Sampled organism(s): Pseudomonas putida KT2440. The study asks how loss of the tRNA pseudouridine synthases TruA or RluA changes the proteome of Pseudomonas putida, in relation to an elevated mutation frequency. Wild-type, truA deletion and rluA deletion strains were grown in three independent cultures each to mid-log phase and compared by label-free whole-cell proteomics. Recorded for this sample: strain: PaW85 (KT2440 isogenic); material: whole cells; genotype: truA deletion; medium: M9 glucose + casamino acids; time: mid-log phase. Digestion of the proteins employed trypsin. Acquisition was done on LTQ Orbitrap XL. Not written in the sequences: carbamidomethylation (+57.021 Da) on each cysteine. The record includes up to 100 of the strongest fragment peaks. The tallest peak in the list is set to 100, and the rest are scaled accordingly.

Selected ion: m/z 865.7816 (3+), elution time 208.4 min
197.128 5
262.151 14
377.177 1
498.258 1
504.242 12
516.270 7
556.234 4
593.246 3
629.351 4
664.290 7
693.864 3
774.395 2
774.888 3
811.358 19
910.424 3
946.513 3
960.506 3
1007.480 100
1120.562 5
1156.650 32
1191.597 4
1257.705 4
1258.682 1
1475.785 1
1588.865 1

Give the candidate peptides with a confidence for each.
1. ISDTVLKVGDQFTALPVFATDDSR	90%

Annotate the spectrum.
y9 1007.480; y7 811.358; y2 262.151; y9^2 504.242; y6 664.290; b5 516.270; int(PV) 197.128; y10 1120.562; y11 1191.597; b6 629.351; b13-18^2 693.864; y8 910.424; y5 593.246; y3 377.177; b5-18 498.258; b15 1588.865; b14 1475.785

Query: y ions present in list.
y2, y3, y5, y6, y7, y8, y9, y10 and y11.

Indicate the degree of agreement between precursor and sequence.
Taking 865.7815 as the calculated m/z, the error equals +0.1 ppm.

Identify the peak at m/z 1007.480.
The signal at m/z 1007.480 is annotated y9: the last 9 residues (PVFATDDSR), charge 1+.

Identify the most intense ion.
m/z 1007.480 represents y9, namely the last 9 residues (PVFATDDSR), charge 1+.